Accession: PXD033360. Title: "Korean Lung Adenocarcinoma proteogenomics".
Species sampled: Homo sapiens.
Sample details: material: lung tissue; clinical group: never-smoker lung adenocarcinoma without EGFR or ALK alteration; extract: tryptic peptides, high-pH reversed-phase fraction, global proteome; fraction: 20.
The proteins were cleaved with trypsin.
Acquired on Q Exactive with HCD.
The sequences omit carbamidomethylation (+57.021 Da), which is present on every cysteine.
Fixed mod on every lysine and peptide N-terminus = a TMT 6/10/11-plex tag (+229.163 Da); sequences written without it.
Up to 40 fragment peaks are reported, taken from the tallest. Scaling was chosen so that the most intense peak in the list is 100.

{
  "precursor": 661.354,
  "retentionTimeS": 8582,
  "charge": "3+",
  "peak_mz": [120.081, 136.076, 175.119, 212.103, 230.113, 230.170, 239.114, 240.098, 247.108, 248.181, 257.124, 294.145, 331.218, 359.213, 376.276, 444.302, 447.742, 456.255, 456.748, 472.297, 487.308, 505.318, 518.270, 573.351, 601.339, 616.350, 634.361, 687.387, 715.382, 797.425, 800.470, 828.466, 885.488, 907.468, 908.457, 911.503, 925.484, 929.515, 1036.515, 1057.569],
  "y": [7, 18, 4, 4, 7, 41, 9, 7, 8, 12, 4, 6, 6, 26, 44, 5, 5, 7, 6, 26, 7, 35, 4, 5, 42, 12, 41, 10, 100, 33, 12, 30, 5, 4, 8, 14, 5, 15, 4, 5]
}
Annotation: 376.276: y1, 505.318: y2, 634.361: y3, 797.425: y4, 925.484: y5, 359.213: b1, 472.297: b2, 601.339: b3, 715.382: b4, 828.466: b5, 929.515: b6, 1057.569: b7, 487.308: y2-18, 616.350: y3-18, 907.468: y5-18, 908.457: y5-17, 1036.515: y6-17, 518.270: y6-18^2+, 911.503: b6-18, 331.218: a1, 444.302: a2, 687.387: a4, 800.470: a5, 212.103: internal TQ-18, 230.113: internal TQ, 257.124: internal QQ, 136.076: imm. Y, 230.170: tag ion
Best match: EIENLTQQYEEK
Reliability: 99%
PTMs: only the fixed ones | Monoisotopic mass: 1981.0410 Da | Bond coverage: 11 of 11 | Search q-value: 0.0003 | Protein: Myosin-11 (MYH11, P35749) | Neutral mass: 1981.040 Da | Residues the ladder does not order: none